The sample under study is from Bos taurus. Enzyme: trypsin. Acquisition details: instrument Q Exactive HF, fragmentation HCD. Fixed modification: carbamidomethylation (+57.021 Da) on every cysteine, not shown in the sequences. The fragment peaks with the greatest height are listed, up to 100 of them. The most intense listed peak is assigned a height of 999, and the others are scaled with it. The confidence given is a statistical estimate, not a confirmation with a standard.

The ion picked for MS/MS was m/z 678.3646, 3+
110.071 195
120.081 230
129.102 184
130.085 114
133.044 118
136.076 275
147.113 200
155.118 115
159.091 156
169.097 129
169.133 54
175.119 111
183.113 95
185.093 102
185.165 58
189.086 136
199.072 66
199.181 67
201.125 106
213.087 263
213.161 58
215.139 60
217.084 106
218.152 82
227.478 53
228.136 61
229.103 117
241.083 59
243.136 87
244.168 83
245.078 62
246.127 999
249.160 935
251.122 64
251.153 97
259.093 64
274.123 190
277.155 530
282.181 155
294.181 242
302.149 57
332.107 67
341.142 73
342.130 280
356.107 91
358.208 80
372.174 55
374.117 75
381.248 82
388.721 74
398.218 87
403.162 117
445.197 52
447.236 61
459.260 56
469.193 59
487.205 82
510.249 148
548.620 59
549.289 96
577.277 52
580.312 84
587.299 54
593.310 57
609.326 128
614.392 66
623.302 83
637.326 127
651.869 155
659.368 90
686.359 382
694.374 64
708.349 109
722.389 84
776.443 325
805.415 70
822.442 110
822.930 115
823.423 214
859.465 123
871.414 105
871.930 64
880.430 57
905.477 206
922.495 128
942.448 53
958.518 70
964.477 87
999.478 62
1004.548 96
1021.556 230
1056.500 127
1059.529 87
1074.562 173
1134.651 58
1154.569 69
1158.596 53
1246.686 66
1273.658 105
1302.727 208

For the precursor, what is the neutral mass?
2032.072 Da, calculated as (m/z − 1.00728) × 3.

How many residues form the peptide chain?
A total of 18 residues.

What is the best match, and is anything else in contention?
YILPDEPAIVVHPNWAAK
Reliability: 99%
Alternative assignments: none

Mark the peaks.
147.113	y1
218.152	y2
686.359	y6
823.423	y7
922.495	y8
1021.556	y9
1134.651	y10
1302.727	y12
651.869	y12^2+
822.442	y15^2+
548.620	y15^3+
277.155	b2
129.102	y1-H2O
130.085	y1-NH3
201.125	y2-NH3
905.477	y8-NH3
1004.548	y9-NH3
249.160	a2
282.181	internal PAI
342.130	internal PDE
381.248	internal PAIV
623.302	internal PDEPAI
110.071	imm H
136.076	imm Y
159.091	imm W